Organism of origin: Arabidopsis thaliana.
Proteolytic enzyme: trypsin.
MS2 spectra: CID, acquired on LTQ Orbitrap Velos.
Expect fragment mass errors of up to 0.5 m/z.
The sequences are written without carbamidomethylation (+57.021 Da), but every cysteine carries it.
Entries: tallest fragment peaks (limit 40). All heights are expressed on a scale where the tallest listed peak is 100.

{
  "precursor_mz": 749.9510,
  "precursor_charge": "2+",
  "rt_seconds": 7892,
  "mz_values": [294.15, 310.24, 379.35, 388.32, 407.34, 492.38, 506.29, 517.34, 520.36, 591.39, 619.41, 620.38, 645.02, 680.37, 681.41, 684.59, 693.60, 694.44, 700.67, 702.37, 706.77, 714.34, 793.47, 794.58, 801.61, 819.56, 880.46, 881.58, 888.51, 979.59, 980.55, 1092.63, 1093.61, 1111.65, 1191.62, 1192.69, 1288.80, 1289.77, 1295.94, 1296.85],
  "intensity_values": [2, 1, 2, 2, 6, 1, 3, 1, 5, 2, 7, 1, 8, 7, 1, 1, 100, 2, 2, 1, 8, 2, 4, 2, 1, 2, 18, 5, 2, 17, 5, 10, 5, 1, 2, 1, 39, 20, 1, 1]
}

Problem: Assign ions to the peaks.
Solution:
  388.32 y4
  517.34 y5 +E
  680.37 y6 +Y
  793.47 y7 +L
  880.46 y8 +S
  979.59 y9 +V
  1092.63 y10 +I
  1191.62 y11 +V
  1288.80 y12 +P
  645.02 y12^2+
  693.60 y13^2+ +P
  407.34 b4
  520.36 b5 +I
  619.41 b6 +V
  819.56 b8 +SL
  1111.65 b10 +YE
  379.35 a4
  620.38 b6 13C
  681.41 y6 13C
  794.58 y7 13C
  881.58 y8 13C
  980.55 y9 13C
  1192.69 y11 13C
  1289.77 y12 13C

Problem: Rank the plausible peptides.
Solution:
* LPPVIVSLYEALGK (secure)

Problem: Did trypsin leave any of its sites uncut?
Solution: None present.

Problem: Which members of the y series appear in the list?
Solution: y4, y5, y6, y7, y8, y9, y10, y11, y12 and y13.

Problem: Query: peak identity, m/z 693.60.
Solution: What appears at m/z 693.60 is y13^2+, namely the last 13 residues (PPVIVSLYEALGK), charge 2+.